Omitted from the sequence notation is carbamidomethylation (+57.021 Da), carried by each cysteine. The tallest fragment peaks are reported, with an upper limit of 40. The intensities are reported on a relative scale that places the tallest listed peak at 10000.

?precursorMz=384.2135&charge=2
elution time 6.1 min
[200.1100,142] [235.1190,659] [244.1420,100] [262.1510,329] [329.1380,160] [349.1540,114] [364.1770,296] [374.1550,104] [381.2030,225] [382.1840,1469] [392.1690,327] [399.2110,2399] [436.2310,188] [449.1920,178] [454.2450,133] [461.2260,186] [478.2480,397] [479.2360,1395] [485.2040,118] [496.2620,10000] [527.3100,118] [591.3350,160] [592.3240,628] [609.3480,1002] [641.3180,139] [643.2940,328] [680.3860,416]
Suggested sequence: SALPHSR - confident, 99%
Precursor mass error: +5.0 ppm
Matched intensity: 88%
Backbone bonds with an ion: 5 of 6
Protein: ATP-dependent Clp protease proteolytic subunit (clpP, A0A1M6RHV8)
Position in protein: 144-150
Species: Flavobacterium johnsoniae
Peaks accounted for:
[200.1100,142][?] [235.1190,659][internal-PH] [244.1420,100][y2-18] [262.1510,329][y2] [329.1380,160][?] [349.1540,114][?] [364.1770,296][?] [374.1550,104][?] [381.2030,225][y3-18] [382.1840,1469][y3-17] [392.1690,327][?] [399.2110,2399][y3] [436.2310,188][?] [449.1920,178][?] [454.2450,133][?] [461.2260,186][?] [478.2480,397][y4-18] [479.2360,1395][y4-17] [485.2040,118][?] [496.2620,10000][y4] [527.3100,118][?] [591.3350,160][y5-18] [592.3240,628][y5-17] [609.3480,1002][y5] [641.3180,139][?] [643.2940,328][?] [680.3860,416][y6]

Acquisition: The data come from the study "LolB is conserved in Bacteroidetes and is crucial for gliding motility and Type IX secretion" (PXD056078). The origin of the sample is Flavobacterium johnsoniae. Proteins were digested with trypsin. For these measurements the instrument was timsTOF Pro.